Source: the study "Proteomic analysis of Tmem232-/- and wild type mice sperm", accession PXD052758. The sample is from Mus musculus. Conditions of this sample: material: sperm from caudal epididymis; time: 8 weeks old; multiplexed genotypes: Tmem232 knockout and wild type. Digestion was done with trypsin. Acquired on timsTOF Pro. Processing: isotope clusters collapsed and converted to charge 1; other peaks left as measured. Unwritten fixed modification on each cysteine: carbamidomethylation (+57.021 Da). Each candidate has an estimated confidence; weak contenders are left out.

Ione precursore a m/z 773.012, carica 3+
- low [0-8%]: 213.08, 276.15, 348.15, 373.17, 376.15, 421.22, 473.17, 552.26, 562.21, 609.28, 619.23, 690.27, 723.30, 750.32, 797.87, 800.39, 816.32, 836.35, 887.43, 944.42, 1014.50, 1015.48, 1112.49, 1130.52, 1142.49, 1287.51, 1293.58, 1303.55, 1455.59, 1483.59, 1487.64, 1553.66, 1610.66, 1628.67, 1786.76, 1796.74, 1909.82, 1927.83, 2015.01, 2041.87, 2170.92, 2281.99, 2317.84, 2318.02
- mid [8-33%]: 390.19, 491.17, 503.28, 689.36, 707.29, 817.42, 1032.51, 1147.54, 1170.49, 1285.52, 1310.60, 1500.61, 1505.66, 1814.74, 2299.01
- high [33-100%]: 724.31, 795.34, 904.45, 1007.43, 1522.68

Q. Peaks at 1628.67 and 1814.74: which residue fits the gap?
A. Measured gap 186.07 versus residue mass 186.08: a match to tryptophan (W).

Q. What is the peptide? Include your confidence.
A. RYTMGDAPDYDQSQWLNEK
Est. probability: 99%

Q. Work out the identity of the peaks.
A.
213.08,int(PD)
276.15,y2
373.17,y3-NH3
390.19,y3
421.22,b3
491.17,int(PDYD)
503.28,y4
552.26,b4
609.28,b5
619.23,int(PDYDQ)
689.36,y5
707.29,b12^2
724.31,b6
795.34,b7
800.39,y6-NH3
817.42,y6
887.43,y7-NH3
904.45,y7
1007.43,b9
1014.50,y8-H2O
1015.48,y8-NH3
1032.51,y8
1130.52,y9-NH3
1142.49,a10
1147.54,y9
1170.49,b10
1285.52,b11
1293.58,y10-NH3
1310.60,y10
1483.59,b13-NH3
1500.61,b13
1505.66,y12-NH3
1522.68,y12
1610.66,b14-H2O
1628.67,b14
1786.76,a15
1796.74,b15-H2O
1814.74,b15
1909.82,b16-H2O
1927.83,b16
2041.87,b17
2170.92,b18

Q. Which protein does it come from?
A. Glutathione S-transferase Mu 7 (Gstm7, Q80W21), residues 32 to 50.

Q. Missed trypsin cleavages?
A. The sequence shows 1: after R1.

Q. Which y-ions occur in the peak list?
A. y2, y3, y4, y5, y6, y7, y8, y9, y10 and y12.

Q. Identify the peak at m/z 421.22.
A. Peak m/z 421.22 -> b3: the first 3 residues (RYT), charge 1+.